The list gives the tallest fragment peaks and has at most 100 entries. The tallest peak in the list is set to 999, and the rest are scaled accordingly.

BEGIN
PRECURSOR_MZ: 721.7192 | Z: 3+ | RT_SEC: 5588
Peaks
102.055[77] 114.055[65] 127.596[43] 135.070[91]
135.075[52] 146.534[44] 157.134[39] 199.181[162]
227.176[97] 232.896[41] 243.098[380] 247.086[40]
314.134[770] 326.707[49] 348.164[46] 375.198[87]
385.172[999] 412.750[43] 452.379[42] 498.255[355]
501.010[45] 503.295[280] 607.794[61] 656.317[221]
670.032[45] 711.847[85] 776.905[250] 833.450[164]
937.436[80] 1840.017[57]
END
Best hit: (ac)-AEAALLLPPEAAAERDAREK
Confidence in the match: 0.90
Other possibilities: none in contention
Error: +1.2 ppm; From protein: Conserved oligomeric Golgi complex subunit 3 (Cog3, E9QL65); Position in protein: 2-21; Observed mass: 2162.136 Da; Order not fixed by the main ion series: L7-D16, A17-K20
Ion assignments: 102.055 immonium E, 114.055 b1, 199.181 LL-CO internal, 227.176 LL internal, 243.098 b2, 314.134 b3, 385.172 b4, 498.255 b5, 503.295 y4, 711.847 y13-NH3++, 776.905 y14++, 833.450 y15++

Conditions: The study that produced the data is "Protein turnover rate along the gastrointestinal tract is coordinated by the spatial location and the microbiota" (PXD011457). organism=Mus musculus. Experimental condition: fraction: SAX fraction pH 11. Proteins were subjected to digestion with trypsin. Peptide fragmentation: HCD.